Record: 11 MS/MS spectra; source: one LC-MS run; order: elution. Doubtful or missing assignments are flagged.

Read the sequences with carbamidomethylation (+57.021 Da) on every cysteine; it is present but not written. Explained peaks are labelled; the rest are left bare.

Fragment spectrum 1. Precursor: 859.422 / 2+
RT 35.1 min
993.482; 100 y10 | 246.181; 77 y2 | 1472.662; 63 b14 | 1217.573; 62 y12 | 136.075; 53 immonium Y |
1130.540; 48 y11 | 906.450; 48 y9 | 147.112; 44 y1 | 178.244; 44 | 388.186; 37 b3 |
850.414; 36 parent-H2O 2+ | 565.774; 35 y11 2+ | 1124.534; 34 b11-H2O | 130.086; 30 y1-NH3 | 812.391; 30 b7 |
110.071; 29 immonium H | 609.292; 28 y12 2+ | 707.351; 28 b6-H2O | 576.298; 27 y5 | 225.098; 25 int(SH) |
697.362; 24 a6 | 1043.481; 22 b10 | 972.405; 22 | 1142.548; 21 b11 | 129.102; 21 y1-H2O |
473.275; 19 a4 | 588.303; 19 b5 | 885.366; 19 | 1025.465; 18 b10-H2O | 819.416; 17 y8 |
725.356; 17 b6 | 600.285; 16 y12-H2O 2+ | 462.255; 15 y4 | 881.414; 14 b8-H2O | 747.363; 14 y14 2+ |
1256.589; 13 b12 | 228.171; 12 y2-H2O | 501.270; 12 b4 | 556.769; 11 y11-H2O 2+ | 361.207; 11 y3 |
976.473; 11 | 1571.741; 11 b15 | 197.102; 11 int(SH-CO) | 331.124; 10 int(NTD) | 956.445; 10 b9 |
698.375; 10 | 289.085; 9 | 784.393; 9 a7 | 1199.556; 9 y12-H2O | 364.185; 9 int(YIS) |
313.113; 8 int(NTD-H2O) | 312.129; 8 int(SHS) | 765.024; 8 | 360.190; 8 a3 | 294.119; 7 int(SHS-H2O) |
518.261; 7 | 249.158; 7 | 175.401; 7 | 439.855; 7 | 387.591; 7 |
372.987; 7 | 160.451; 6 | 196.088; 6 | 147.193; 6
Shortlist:
1) (-18.01)-ELYISHSSGSVNTDVK [more likely than not]

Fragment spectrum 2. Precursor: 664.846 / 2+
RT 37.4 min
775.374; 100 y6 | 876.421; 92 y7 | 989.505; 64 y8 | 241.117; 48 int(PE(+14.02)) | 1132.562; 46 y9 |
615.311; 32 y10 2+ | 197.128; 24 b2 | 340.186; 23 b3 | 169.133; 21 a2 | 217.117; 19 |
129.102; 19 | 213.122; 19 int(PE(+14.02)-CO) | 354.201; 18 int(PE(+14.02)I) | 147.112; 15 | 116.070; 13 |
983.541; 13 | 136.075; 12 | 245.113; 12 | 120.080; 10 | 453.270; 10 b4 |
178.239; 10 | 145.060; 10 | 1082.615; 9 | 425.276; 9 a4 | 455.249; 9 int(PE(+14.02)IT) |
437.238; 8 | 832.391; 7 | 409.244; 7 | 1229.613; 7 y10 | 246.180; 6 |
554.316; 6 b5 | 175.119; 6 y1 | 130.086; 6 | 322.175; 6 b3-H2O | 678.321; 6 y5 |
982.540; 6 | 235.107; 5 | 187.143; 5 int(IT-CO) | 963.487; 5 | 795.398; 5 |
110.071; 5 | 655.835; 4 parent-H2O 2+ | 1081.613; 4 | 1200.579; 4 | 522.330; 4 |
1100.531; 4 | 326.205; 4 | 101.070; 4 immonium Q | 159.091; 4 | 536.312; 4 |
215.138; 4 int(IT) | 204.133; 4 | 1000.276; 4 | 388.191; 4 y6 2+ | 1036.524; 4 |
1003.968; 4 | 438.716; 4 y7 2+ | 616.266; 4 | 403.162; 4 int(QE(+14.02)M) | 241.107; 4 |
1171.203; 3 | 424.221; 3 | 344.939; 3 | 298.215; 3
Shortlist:
1) VPE(+14.02)ITPTQE(+14.02)MR [highly likely]
Modifications: methylation on E3 and methylation on E9; Formula: C57H97N15O19S; Matched intensity: 68%; Bond coverage: 7 of 10

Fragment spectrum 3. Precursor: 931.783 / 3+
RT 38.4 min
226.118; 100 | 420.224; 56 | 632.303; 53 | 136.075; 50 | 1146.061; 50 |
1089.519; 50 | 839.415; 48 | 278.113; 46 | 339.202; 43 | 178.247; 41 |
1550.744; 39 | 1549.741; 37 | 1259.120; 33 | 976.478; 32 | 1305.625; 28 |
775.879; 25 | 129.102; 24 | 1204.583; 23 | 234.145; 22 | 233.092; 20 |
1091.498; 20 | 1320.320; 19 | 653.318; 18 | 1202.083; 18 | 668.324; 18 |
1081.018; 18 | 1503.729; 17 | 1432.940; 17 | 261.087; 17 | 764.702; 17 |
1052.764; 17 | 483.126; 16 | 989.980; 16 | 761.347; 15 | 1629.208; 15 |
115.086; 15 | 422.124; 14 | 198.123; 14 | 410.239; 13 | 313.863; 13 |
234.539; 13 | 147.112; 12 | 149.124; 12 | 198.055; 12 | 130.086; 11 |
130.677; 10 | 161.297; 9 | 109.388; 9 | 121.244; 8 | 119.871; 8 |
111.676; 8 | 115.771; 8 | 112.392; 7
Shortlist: no confident match

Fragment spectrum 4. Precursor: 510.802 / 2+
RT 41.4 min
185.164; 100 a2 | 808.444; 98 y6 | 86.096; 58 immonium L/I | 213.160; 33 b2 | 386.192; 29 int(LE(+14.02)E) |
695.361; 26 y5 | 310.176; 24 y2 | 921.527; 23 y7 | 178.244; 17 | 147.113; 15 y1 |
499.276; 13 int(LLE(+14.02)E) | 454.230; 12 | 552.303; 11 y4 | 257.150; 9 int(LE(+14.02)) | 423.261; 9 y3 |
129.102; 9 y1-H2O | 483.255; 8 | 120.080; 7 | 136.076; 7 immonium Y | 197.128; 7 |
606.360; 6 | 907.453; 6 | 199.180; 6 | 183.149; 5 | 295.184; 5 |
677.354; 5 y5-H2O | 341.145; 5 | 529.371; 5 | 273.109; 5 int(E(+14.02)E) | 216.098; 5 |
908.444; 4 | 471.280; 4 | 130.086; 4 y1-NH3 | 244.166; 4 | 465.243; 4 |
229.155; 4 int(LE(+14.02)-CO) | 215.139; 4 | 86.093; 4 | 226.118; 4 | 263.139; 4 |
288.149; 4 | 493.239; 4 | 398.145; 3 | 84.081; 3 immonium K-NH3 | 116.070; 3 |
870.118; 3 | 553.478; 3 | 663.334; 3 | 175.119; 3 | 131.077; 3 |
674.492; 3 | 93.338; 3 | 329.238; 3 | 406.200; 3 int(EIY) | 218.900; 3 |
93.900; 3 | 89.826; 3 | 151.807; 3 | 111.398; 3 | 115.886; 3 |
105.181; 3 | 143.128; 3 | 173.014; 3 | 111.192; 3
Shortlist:
1) VLLE(+14.02)EIYK [highly likely]
Modifications: methylation on E4; Formula: C49H81N9O14; Matched intensity: 72%; Bond coverage: 7 of 7

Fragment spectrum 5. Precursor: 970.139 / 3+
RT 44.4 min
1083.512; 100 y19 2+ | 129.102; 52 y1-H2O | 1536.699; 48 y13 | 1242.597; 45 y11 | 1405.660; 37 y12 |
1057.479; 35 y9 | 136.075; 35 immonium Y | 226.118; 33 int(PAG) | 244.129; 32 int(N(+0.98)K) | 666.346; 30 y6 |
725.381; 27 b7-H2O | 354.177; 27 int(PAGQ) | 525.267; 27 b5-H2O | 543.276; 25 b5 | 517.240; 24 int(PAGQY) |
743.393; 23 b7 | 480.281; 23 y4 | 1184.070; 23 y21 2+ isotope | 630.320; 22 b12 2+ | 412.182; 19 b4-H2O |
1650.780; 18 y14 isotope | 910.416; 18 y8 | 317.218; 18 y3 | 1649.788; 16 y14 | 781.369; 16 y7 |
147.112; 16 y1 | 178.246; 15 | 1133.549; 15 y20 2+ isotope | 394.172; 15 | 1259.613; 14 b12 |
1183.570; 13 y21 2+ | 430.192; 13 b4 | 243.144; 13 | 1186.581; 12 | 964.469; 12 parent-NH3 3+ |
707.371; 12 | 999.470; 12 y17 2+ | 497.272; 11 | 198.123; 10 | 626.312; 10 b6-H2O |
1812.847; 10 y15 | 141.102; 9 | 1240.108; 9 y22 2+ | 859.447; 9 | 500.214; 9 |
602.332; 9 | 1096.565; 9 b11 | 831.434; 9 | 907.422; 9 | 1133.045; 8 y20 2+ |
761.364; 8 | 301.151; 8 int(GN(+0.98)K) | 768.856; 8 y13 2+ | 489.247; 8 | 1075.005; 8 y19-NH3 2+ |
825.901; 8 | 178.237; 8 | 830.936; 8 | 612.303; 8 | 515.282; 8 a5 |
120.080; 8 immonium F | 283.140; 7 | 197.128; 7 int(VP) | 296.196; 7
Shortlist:
1) EGN(+0.98)KITVPAGQYIMYGKFEDGEYGIK [highly likely]
Modifications: deamidation on N3; Formula: C132H198N30O42S; Matched intensity: 82%; Bond coverage: 17 of 25

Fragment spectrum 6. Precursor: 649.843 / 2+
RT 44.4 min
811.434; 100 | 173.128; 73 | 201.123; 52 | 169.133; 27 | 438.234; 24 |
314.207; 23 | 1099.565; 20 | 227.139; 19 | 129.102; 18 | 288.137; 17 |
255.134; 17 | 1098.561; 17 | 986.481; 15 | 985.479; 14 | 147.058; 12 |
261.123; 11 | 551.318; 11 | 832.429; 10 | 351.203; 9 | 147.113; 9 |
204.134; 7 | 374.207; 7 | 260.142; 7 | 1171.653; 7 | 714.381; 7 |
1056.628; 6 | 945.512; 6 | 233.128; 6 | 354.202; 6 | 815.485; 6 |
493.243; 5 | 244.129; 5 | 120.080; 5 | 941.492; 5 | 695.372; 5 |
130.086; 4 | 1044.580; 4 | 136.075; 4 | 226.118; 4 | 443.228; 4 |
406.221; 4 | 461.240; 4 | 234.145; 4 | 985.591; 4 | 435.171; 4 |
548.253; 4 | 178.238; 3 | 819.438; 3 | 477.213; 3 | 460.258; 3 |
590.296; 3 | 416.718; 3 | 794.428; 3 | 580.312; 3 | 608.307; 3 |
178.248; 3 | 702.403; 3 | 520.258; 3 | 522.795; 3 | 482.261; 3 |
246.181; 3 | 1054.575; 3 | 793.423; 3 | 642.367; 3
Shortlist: unidentified

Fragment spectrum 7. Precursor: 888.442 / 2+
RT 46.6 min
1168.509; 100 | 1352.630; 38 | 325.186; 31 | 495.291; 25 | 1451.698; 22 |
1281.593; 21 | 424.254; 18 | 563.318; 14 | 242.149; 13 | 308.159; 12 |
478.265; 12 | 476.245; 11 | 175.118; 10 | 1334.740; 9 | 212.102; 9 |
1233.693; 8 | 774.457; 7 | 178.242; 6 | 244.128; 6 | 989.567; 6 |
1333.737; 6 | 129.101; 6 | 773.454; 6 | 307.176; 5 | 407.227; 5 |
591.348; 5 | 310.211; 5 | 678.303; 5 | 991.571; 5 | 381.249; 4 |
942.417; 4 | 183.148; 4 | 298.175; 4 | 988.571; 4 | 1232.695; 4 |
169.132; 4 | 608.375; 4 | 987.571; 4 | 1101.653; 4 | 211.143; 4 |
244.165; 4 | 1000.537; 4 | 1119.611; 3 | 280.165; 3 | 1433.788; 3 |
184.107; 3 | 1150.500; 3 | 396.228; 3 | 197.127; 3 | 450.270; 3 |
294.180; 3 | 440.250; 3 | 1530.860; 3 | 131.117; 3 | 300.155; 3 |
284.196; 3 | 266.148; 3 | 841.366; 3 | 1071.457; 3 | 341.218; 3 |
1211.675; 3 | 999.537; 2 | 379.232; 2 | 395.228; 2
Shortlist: not identified

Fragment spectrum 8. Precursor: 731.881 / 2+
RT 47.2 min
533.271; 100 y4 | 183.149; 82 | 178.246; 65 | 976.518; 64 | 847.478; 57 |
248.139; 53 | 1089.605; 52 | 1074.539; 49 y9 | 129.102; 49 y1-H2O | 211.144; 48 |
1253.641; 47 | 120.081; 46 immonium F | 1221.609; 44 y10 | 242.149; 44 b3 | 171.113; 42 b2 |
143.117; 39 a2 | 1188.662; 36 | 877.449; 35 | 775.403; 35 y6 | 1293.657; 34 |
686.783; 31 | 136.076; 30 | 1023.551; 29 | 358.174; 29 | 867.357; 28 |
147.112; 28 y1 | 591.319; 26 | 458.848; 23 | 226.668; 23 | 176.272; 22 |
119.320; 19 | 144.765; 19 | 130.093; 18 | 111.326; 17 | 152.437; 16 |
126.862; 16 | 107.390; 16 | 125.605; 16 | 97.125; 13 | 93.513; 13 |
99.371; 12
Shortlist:
1) AVAFGEILEPSW(+15.99)K [more likely than not]
2) AVAFGEILEP(+15.99)SWK [less likely]
The doubt is over which residue is modified.

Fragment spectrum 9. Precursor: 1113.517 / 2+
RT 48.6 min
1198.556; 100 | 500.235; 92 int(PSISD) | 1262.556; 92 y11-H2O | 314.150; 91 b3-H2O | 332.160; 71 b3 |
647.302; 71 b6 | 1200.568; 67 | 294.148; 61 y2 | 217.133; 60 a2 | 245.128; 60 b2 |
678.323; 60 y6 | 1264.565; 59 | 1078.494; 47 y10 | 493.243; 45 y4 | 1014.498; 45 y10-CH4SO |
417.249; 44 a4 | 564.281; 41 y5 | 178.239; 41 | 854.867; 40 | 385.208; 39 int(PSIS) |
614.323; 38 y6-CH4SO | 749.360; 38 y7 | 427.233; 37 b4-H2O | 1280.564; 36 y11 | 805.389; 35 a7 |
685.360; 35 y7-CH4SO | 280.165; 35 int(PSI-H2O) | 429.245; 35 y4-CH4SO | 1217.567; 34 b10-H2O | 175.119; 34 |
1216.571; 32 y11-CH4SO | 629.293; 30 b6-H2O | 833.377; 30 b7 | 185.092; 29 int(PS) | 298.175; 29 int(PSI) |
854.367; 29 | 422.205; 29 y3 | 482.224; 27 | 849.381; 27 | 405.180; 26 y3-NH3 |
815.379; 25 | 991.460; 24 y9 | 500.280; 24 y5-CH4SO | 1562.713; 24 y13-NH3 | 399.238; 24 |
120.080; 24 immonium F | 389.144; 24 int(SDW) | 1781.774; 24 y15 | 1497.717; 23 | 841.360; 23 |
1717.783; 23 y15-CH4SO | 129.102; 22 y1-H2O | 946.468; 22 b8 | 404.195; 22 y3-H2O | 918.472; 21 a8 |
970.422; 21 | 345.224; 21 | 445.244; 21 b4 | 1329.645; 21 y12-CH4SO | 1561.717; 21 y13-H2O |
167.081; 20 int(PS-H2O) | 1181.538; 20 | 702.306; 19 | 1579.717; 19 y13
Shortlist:
1) FPSISDWIW(+15.99)SNQANAAQM(+15.99)K [more likely than not]

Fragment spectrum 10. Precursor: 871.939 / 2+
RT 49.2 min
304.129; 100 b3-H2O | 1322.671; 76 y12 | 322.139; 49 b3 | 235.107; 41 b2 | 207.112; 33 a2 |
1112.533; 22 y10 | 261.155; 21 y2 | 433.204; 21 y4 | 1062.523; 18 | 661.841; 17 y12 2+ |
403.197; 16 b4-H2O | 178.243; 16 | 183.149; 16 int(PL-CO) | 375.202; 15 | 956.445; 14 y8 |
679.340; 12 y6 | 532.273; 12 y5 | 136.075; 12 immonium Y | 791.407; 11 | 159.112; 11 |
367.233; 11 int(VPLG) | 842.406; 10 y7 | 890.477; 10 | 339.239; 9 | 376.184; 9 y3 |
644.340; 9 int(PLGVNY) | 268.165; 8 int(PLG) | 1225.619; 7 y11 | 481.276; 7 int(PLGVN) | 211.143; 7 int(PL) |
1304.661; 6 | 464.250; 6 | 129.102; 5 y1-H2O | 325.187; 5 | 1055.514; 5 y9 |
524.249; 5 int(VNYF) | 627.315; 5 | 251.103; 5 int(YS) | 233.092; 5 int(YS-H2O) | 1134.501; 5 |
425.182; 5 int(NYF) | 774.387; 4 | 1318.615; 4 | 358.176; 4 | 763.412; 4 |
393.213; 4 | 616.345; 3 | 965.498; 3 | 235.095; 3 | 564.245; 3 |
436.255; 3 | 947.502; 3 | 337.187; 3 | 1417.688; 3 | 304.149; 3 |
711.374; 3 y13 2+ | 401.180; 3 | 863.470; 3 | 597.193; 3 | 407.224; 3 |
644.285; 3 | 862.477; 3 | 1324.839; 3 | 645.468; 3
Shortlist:
1) AYSVPLGVNYFVGN(+0.98)NK [highly likely]
Modifications: deamidation on N14; Formula: C81H119N19O24; Matched intensity: 75%; Bond coverage: 13 of 15

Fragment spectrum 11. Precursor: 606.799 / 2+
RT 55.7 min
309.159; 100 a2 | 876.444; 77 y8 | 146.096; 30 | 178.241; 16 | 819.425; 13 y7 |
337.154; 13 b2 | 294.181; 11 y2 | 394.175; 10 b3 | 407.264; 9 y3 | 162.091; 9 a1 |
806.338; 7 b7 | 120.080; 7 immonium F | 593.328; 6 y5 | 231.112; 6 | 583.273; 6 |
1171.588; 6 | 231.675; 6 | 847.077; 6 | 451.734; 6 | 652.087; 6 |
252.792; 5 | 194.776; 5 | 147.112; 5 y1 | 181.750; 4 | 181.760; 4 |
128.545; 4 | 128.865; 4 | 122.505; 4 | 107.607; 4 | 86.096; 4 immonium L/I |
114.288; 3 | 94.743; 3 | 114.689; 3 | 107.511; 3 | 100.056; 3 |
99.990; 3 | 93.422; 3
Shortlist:
1) (+26.02)-YFGPEGELFK [more likely than not]

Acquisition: The sample material stems from Prevotella intermedia ATCC 25611 = DSM 20706. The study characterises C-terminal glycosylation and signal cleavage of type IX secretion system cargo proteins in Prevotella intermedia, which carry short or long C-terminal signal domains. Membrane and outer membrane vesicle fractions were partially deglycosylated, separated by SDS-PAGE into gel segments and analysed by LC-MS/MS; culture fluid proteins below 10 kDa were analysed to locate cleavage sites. Enzyme: trypsin. Spectra were acquired by HCD fragmentation; the instrument was Orbitrap Fusion Lumos.